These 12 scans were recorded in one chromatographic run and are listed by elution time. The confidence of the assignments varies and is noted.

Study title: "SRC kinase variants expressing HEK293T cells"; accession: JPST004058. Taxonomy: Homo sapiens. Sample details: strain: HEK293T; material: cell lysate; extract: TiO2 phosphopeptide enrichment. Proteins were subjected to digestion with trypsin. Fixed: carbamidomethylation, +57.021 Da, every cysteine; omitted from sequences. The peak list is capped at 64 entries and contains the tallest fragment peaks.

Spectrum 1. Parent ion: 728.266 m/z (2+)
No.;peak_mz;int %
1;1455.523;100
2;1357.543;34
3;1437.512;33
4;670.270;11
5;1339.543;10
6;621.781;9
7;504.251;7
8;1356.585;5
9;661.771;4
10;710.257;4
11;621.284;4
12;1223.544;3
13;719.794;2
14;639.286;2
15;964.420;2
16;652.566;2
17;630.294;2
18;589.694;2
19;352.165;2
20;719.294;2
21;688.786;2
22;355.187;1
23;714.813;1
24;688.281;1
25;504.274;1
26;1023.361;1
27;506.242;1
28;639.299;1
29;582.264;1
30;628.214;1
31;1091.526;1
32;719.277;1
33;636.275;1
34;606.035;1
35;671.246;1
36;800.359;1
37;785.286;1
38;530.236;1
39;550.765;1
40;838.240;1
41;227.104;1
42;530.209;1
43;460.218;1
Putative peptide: ERSSS(ph)ASS(ph)PEMK [0.40]; or ERSSSAS(ph)S(ph)PEMK [0.40]; or none of these [0.20]
These differ only in where the modification sits.
Fragment matches (first sequence): 1455.52 = p | 504.25 = y4 | 589.69 = b10++ | 671.25 = y5 | 785.29 = b7 | 460.22 = b4

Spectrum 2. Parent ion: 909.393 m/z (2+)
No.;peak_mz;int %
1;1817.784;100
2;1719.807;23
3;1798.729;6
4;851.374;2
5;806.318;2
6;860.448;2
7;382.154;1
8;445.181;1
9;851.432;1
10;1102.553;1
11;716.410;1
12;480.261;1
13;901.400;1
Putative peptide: HQDVPS(ph)QDDSKPTQR [0.55]; or none of these [0.45]
Fragment matches: 1817.78 = p | 716.41 = y6

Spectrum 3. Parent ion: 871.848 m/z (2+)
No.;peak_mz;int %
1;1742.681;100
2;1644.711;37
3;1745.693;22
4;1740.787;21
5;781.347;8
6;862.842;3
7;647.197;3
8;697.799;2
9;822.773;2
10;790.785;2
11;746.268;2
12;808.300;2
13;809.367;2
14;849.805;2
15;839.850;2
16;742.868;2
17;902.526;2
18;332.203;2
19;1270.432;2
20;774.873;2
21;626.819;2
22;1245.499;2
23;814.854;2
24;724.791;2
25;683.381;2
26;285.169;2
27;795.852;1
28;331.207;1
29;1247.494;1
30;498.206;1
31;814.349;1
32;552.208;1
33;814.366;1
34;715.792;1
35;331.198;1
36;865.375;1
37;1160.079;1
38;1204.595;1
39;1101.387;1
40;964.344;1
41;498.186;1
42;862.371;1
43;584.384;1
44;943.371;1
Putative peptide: FM(ox)EQSRS(ph)PSVS(ph)PSK [0.65]; or FM(ox)EQS(ph)RSPSVS(ph)PSK [0.20]; or none of these [0.15]
These differ only in where the modification sits.
Fragment matches (first sequence): 1742.68 = p | 781.35 = y7 | 862.84 = p-H2O++ | 746.27 = b12-H2O++ | 839.85 = p-CH4SO++ | 1245.50 = b10 | 724.79 = y12++ | 683.38 = y7-H3PO4 | 552.21 = b4 | 715.79 = y12-H2O++ | 331.20 = y3 | 498.19 = y4

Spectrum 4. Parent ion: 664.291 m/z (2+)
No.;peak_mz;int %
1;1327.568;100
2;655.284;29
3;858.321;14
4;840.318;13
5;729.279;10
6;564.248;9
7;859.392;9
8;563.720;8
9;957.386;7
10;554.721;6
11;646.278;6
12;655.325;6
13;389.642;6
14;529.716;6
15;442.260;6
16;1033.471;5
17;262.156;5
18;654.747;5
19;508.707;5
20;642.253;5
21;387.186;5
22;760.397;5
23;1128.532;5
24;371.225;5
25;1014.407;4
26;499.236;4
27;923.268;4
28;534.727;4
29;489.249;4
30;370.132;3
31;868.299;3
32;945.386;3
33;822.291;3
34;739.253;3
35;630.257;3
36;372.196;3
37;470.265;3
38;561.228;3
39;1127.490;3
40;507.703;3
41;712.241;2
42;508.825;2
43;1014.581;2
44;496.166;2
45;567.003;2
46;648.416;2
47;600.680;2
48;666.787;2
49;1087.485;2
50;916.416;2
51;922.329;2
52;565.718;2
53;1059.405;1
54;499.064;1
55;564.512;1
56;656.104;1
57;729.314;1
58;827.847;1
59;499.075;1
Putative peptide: EALGVESHY(ph)SR [0.95]
Fragment matches: 1327.57 = p | 655.28 = p-H2O++ | 858.32 = y6 | 840.32 = y6-H2O | 729.28 = y5 | 564.25 = y9++ | 957.39 = y7 | 1014.41 = y8 | 470.27 = b5 | 1127.49 = y9 | 507.70 = y8++ | 712.24 = y5-NH3

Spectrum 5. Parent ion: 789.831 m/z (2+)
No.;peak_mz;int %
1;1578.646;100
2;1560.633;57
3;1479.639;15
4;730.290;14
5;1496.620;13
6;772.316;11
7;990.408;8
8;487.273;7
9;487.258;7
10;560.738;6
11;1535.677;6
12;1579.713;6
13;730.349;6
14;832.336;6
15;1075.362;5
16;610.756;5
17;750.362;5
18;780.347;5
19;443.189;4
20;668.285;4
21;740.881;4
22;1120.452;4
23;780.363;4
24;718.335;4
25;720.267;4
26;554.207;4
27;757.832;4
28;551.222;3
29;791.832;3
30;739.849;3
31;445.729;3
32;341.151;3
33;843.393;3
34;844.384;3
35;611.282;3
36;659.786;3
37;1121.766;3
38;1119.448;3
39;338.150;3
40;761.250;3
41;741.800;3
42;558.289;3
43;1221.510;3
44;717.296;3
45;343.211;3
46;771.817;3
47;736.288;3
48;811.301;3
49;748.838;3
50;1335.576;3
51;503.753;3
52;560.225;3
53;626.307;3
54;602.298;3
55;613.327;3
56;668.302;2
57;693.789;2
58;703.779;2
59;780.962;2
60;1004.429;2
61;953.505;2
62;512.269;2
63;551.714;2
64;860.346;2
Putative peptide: QTETEM(ox)LY(ph)GSAPR [0.99]
Fragment matches: 1578.65 = p | 730.29 = y6 | 990.41 = y8 | 487.26 = y5 | 832.34 = b7-NH3 | 1075.36 = b8-NH3 | 610.76 = y10++ | 1120.45 = y9 iso1 | 757.83 = p-CH4SO++ | 551.22 = y9-H2O++ | 341.15 = b3-H2O | 1119.45 = y9 | 717.30 = y12-NH3++ | 343.21 = y3 | 736.29 = b6 | 560.23 = y9++ | 551.71 = y9-NH3++

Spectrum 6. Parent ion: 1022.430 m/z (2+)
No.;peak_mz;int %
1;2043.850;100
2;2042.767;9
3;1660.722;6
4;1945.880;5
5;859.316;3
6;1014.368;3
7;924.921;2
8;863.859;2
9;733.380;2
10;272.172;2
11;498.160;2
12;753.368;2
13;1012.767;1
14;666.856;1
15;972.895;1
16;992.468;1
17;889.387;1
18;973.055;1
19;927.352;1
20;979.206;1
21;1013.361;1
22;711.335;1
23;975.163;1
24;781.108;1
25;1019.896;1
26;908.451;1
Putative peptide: HMDPPPAPVQDRS(ph)PS(ph)PR [0.60]; or none of these [0.40]
Fragment matches: 2043.85 = p | 1660.72 = y14 | 859.32 = y6 | 272.17 = y2

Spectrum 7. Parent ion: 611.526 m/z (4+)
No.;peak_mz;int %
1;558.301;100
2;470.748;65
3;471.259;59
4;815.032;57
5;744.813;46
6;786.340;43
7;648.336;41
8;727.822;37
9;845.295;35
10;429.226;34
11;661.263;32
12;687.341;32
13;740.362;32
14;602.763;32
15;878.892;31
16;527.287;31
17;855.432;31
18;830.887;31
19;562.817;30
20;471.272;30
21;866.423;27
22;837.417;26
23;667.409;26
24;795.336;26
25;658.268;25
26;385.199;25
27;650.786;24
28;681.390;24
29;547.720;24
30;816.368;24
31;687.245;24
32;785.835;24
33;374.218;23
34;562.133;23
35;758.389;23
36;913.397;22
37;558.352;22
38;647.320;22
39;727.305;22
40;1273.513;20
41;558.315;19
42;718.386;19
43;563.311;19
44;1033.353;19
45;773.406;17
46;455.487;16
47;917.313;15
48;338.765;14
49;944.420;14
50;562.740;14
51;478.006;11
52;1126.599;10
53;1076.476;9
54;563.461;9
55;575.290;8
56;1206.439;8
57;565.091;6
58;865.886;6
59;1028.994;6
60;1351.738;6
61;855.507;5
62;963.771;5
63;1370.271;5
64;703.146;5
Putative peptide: RPAS(ph)PSS(ph)PEHLPATPAESPAQR [0.45]; or RPAS(ph)PS(ph)SPEHLPATPAESPAQR [0.20]; or RPASPS(ph)S(ph)PEHLPATPAESPAQR [0.15]; or none of these [0.20]
These differ only in where the modification sits.
Fragment matches (first sequence): 558.30 = y5 | 815.03 = p+++ | 786.34 = b14-H2O++ iso1 | 687.34 = y6 | 740.36 = y7-H2O | 878.89 = b16++ | 855.43 = y8 | 471.27 = y4 | 837.42 = y8-H2O | 658.27 = b18+++ | 785.84 = b14-H2O++ | 374.22 = y3 | 758.39 = y7 | 1206.44 = b10

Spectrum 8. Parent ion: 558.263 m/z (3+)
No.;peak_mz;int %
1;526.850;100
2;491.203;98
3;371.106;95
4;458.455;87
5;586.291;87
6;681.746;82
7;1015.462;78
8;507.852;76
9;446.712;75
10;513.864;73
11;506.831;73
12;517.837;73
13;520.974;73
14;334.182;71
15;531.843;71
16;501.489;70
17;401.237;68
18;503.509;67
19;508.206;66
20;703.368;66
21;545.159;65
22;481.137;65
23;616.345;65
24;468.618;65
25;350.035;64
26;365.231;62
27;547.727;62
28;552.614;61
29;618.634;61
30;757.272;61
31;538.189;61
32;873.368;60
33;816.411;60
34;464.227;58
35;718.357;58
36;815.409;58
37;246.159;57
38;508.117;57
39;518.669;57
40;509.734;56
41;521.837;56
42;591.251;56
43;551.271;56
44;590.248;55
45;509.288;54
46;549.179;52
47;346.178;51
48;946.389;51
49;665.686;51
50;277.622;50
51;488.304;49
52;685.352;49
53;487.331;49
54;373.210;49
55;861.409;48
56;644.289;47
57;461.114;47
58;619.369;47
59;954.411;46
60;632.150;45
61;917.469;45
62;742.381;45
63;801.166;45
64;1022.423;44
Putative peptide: ARQEELY(ph)SELQAR [0.90]
Fragment matches: 703.37 = y6 | 616.35 = y5 | 246.16 = y2 | 946.39 = y7 | 685.35 = y6-H2O

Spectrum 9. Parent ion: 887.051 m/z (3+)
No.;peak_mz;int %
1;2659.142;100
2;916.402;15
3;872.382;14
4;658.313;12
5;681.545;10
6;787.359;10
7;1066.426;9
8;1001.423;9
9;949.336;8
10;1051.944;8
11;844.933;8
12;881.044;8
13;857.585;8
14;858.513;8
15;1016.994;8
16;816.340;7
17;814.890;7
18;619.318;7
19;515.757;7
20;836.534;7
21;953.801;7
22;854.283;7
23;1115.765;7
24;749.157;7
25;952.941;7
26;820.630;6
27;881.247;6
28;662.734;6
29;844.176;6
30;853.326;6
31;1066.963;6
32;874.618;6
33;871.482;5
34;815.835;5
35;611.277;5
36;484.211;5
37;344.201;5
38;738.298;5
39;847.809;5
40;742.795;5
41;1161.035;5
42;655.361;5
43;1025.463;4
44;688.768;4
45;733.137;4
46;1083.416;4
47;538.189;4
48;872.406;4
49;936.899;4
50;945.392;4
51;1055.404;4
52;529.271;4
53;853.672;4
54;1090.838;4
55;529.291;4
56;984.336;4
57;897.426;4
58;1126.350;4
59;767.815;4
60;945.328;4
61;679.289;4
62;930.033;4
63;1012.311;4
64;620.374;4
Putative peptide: LESTARPSESS(ph)EEFLEEEPEQR [0.15]; or LESTARPSES(ph)SEEFLEEEPEQR [0.15]; or LESTARPS(ph)ESSEEFLEEEPEQR [0.10]; or LES(ph)TARPSESSEEFLEEEPEQR [0.10]; or none of these [0.50]
These differ only in where the modification sits.
Fragment matches (first sequence): 2659.14 = p | 916.40 = y7 | 872.38 = b15++ | 658.31 = y5 | 787.36 = y6 | 1001.42 = b17++ | 881.04 = p-H2O+++ | 816.34 = b14++ iso1 | 815.84 = b14++ | 936.90 = b16++ | 529.27 = y4

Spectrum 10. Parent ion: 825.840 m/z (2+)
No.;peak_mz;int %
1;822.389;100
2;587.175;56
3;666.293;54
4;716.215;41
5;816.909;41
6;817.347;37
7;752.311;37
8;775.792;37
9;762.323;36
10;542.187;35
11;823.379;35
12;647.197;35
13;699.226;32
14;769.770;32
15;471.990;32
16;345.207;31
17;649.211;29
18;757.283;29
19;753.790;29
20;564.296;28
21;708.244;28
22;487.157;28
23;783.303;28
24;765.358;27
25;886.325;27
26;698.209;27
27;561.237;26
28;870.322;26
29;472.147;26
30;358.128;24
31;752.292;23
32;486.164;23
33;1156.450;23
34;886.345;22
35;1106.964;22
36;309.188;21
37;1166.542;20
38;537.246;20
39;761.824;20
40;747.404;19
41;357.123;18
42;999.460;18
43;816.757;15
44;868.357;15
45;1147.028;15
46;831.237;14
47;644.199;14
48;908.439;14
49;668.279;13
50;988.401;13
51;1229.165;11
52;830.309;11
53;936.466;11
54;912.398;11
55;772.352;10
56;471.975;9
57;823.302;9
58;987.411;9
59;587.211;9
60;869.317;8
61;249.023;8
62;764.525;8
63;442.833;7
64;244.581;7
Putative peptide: (ac)-SLY(ph)DDLGVETSDSK [0.85]; or (ac)-S(ph)LYDDLGVETSDSK [0.05]
These differ only in where the modification sits.
Fragment matches (first sequence): 822.39 = y8 | 587.18 = internal LY(ph)DD | 666.29 = y6 | 716.22 = b5 | 752.31 = y13-H2O++ | 765.36 = y7 | 886.33 = b7 | 698.21 = b5-H2O | 472.15 = internal LY(ph)D | 486.16 = b3 | 537.25 = y5

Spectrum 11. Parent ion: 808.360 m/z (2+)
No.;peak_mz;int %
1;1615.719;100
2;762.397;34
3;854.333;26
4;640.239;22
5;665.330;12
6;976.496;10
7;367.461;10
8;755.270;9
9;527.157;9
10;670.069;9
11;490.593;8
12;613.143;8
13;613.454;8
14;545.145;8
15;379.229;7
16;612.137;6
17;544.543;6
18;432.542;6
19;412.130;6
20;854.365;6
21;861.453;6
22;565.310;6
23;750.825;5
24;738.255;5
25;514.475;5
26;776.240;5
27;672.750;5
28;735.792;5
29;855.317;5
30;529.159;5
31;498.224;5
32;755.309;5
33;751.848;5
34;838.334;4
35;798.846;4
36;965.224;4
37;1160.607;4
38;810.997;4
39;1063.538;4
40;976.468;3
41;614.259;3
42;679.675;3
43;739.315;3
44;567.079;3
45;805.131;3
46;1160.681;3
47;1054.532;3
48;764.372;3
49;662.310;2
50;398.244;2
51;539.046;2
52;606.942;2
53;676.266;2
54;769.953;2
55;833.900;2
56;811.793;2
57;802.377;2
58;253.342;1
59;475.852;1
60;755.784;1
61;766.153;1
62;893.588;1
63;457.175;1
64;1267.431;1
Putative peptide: DPY(ph)ALDVPNTAFGR [0.90]
Fragment matches: 1615.72 = p | 762.40 = y7 | 854.33 = b7 | 640.24 = b5 | 665.33 = y6 | 976.50 = y9 | 755.27 = b6 | 527.16 = b4 | 412.13 = internal PY(ph)A | 861.45 = y8 | 1160.61 = y11

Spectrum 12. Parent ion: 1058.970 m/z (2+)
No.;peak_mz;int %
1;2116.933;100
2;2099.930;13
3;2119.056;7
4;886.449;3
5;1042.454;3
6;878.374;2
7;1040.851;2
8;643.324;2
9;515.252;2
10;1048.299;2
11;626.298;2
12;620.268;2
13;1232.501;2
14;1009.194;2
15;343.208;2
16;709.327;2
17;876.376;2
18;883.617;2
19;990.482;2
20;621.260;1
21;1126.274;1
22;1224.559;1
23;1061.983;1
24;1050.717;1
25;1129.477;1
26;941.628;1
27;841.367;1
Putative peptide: TLWNQELY(ph)IQQDNSER [0.90]
Fragment matches: 2116.93 = p | 643.32 = b5 | 626.30 = b5-NH3 | 620.27 = y5 | 1232.50 = y9 | 876.38 = y7 | 1224.56 = b9-NH3